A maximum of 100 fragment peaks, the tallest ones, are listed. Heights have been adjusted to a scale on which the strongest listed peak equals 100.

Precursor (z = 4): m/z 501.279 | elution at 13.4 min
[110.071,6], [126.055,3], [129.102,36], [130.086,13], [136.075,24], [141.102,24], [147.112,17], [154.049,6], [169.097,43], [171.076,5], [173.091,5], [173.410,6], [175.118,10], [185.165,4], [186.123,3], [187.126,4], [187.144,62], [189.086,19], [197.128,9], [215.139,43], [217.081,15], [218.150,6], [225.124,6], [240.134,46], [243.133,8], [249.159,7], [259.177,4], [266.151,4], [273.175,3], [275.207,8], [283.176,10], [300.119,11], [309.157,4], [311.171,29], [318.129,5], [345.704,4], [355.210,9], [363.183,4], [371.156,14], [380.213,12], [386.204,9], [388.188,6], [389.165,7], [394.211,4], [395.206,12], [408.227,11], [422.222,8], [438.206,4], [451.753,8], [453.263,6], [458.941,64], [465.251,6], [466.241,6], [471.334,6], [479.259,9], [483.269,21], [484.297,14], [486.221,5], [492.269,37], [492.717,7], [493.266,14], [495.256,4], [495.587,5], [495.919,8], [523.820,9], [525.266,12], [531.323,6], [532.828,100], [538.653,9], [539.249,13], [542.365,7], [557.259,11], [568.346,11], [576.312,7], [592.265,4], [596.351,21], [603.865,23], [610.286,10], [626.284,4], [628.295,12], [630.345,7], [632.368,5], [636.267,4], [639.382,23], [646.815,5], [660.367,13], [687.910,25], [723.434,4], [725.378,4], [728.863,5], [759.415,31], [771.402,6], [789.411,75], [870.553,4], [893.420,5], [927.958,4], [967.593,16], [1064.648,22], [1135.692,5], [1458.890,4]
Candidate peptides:
1. SETAPAAPAAAPPAEKAPVKK | 0.99
Mods: none
Elemental formula: C89H148N24O28
Share of listed intensity explained: 47%
Cleavages seen: 16 of 20
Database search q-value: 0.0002
Ions assigned: y1 147.112 | y2 275.207 | y4 471.334 | y5 542.365 | y8 870.553 | y9 967.593 | y9²⁺ 484.297 | y10 1064.648 | y10²⁺ 532.828 | y11 1135.692 | y11²⁺ 568.346 | y12²⁺ 603.865 | y13²⁺ 639.382 | y14²⁺ 687.910 | y14³⁺ 458.941 | y15²⁺ 723.434 | y17³⁺ 538.653 | b2 217.081 | b3 318.129 | b4 389.165 | b5 486.221 | b6 557.259 | b7 628.295 | y1-H2O 129.102 | y1-NH3 130.086 | y10-H2O²⁺ 523.820 | b3-H2O 300.119 | b4-H2O 371.156 | b6-H2O 539.249 | b7-H2O 610.286 | a2 189.086 | int APA 240.134 | int APP 266.151 | int APAA 311.171 | int PAAPA 408.227 | int PAAPAA 479.259

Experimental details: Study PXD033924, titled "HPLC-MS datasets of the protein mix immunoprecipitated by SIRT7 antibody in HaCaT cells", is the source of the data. The biological source of the sample is Homo sapiens. The protease used was trypsin. Mass spectrometer Orbitrap Fusion, fragmentation HCD.